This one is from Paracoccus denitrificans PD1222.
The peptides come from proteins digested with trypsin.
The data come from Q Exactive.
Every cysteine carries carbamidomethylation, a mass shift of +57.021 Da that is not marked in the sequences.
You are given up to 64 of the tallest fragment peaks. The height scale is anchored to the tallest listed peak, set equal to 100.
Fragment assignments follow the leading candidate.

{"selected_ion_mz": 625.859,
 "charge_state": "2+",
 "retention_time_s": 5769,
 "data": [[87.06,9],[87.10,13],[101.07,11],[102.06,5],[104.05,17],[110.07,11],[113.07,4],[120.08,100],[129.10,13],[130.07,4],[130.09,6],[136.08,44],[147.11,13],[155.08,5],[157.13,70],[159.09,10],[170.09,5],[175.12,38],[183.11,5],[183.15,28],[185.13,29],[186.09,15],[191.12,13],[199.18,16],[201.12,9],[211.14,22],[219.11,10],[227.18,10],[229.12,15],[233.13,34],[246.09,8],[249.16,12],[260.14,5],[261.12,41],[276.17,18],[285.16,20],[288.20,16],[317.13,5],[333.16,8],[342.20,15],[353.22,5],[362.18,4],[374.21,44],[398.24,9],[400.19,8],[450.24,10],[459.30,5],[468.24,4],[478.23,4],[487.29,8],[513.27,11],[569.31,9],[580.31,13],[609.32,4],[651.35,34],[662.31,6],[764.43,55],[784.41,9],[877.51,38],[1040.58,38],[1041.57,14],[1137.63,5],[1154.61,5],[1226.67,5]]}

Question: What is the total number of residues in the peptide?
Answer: Number of residues: 10.

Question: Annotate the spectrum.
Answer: y1 +R at 175.12 | y2 +L at 288.20 | y4 +YE at 580.31 | y5 +A at 651.35 | y6 +I at 764.43 | y7 +I at 877.51 | y8 +Y at 1040.58 | y9 +P at 1137.63 | y9²⁺ at 569.31 | b2 +LP at 211.14 | b3 +Y at 374.21 | b4 +I at 487.29 | a2 at 183.15 | a4 at 459.30 | immonium E at 102.06 | immonium Y at 136.08

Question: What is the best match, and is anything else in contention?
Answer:
1) LPYIIAYELR - 0.99

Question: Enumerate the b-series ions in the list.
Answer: b2, b3 and b4.